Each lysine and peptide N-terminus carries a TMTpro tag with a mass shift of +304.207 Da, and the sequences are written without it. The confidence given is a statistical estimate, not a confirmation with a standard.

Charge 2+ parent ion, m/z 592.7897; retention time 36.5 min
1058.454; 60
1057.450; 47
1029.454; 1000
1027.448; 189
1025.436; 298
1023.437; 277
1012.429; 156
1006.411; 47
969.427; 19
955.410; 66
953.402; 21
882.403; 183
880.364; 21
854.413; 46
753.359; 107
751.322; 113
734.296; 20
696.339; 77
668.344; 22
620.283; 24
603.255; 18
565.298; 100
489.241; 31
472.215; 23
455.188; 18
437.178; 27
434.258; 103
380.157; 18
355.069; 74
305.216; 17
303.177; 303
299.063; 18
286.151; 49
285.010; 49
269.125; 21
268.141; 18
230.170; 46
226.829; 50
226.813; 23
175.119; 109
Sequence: EMMGEQR
Confidence in the match: near certain, 99%
PTMs: only the fixed ones | Precursor error: -0.1 ppm | Explained intensity: 34% | Precursor neutral mass: 1183.565 Da
Fragment matches: [(175.119, "y1+ +R"), (303.177, "y2+ +Q"), (489.241, "y4+ +GE"), (620.283, "y5+ +M"), (751.322, "y6+ +M"), (434.258, "b1+ +E"), (565.298, "b2+ +M"), (696.339, "b3+ +M"), (753.359, "b4+ +G"), (882.403, "b5+ +E"), (286.151, "y2-NH3+"), (472.215, "y4-NH3+"), (603.255, "y5-NH3+"), (734.296, "y6-NH3+"), (668.344, "a3+"), (854.413, "a5+"), (305.216, "intact tag")]

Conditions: Proteolysis was carried out with trypsin. What were the spectra measured on? Orbitrap Fusion Lumos.